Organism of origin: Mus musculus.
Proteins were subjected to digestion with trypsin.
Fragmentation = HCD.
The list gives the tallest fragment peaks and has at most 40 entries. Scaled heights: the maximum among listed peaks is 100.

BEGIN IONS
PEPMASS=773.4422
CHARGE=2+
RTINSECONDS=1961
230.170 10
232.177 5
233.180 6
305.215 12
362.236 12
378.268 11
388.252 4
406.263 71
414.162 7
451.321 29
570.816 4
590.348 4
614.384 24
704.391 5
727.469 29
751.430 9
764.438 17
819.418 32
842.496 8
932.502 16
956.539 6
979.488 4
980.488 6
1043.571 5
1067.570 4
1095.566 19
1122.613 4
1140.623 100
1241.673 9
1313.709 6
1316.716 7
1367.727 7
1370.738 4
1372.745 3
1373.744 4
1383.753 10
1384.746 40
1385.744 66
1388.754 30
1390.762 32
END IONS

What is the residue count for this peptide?
8 amino acid residues.

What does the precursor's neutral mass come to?
The m/z less the proton mass (1.00728), all multiplied by 2, is 1544.870 Da.

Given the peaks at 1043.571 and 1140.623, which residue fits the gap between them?
The match is proline (P): gap 97.052, residue mass 97.053.

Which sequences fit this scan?
[TMTpro]-TPSNDLYK[TMTpro]
Match confidence: 99%

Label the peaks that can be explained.
305.215 = tag ion; 378.268 = a1; 406.263 = b1; 414.162 = internal-PSND; 451.321 = y1; 570.816 = y7(2+); 590.348 = b3; 614.384 = y2; 704.391 = b4; 727.469 = y3; 764.438 = precursor-H2O(2+); 819.418 = b5; 842.496 = y4; 932.502 = b6; 956.539 = y5; 1043.571 = y6; 1067.570 = a7; 1095.566 = b7; 1122.613 = y7-H2O; 1140.623 = y7

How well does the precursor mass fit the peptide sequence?
Since the calculated m/z is 773.4421, the error works out to +0.2 ppm.

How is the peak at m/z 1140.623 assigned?
The signal at m/z 1140.623 corresponds to y7, namely the last 7 residues (PSNDLYK), charge 1+.